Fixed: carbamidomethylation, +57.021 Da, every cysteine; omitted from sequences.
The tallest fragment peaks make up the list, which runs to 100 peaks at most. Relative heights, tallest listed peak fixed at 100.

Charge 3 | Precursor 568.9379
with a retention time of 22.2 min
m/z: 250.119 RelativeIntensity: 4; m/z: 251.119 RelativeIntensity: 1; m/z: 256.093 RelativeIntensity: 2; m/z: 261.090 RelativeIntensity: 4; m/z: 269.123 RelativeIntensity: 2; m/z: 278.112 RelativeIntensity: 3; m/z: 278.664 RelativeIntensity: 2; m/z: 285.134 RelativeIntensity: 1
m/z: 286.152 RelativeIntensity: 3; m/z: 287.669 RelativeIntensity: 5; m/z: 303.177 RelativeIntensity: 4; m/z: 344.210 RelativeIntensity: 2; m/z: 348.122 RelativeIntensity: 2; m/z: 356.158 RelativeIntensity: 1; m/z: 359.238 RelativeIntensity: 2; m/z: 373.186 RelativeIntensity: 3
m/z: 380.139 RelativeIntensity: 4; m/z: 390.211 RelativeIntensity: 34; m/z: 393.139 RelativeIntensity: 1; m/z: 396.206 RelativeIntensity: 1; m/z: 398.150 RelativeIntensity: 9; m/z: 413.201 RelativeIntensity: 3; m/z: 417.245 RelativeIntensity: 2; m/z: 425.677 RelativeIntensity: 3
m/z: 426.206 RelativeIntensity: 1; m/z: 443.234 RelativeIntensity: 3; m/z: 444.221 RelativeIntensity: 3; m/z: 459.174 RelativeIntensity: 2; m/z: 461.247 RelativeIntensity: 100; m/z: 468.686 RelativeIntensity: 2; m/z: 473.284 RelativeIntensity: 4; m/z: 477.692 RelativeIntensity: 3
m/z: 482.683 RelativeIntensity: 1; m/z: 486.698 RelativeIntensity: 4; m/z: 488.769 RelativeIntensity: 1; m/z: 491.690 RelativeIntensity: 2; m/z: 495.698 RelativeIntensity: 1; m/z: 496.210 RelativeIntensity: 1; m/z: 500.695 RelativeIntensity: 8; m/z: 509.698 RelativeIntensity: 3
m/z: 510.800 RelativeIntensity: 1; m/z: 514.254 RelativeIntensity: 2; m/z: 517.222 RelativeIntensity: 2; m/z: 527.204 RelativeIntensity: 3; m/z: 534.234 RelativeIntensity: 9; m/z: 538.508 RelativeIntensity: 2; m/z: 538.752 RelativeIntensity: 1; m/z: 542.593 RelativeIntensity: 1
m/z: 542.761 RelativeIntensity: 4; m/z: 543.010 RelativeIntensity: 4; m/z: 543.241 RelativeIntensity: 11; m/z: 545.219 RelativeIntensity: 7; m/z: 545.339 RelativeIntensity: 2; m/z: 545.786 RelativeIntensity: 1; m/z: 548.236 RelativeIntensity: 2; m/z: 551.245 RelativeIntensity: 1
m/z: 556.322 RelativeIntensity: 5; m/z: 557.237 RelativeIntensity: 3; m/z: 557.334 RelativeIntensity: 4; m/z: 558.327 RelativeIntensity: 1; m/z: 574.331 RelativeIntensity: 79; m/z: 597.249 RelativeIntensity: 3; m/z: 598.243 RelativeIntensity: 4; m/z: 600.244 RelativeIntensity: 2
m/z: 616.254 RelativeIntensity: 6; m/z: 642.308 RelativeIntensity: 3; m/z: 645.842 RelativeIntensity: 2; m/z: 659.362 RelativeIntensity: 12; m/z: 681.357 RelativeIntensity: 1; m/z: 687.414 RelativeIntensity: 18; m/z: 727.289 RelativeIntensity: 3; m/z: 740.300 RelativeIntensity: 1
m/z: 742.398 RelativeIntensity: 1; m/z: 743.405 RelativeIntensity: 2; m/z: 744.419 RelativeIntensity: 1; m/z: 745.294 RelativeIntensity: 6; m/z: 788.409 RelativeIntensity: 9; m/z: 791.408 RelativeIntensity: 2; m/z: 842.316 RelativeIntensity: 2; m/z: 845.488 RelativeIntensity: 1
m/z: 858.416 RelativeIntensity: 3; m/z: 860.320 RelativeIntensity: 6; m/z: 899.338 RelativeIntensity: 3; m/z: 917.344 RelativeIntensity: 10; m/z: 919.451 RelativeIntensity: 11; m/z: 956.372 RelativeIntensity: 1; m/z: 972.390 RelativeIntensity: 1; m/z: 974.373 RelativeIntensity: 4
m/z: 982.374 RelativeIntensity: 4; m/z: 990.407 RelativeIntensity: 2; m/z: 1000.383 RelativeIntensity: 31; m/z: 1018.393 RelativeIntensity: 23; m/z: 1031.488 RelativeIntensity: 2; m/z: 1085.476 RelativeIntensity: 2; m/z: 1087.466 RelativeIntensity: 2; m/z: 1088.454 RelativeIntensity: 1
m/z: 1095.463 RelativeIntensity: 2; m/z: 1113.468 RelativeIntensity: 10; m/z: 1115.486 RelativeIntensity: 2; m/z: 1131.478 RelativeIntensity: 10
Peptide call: EMHFAEDGTLLASQR, 99%
Modifications: none | Formula: C72H113N21O25S | Precursor error: -1.1 ppm | Backbone bonds with an ion: 12 of 14 | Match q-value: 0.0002 | Taxon: Myxococcus xanthus | Observed mass: 1703.792 Da | Order not fixed by the main ion series: E1-M2, Q14-R15
Ion assignments: b2 (261.090), y5-H2O(2+) (278.664), internal-HF (285.134), y2-NH3 (286.152), y5(2+) (287.669), y2 (303.177), y6(2+) (344.210), y3-NH3 (373.186), b3-H2O (380.139), y3 (390.211), b3 (398.150), y4-H2O (443.234), y4-NH3 (444.221), b8(2+) (459.174), y4 (461.247), b9-H2O(2+) (500.695), b9(2+) (509.698), a4 (517.222), b4-H2O (527.204), b4 (545.219), y5-H2O (556.322), b10-H2O(2+) (557.237), y5 (574.331), b5-H2O (598.243), b5 (616.254), y6 (687.414), b6-H2O (727.289), b6 (745.294), b7-H2O (842.316), y8 (845.488), b7 (860.320), b8-H2O (899.338), b8 (917.344), b9-H2O (1000.383), b9 (1018.393), b10-H2O (1113.468), b10 (1131.478)

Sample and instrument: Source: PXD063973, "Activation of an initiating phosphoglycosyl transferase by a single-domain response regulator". This sample is of Myxococcus xanthus DK 1622 origin. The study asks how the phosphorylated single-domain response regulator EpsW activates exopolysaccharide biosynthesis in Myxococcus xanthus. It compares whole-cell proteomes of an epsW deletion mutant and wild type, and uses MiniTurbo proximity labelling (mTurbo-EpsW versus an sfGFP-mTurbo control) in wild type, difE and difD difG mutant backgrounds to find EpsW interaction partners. Recorded for this sample: strain: DK1622 background; material: cells. For digestion, trypsin was used. Spectra were acquired by HCD fragmentation; the instrument was Orbitrap Exploris 480.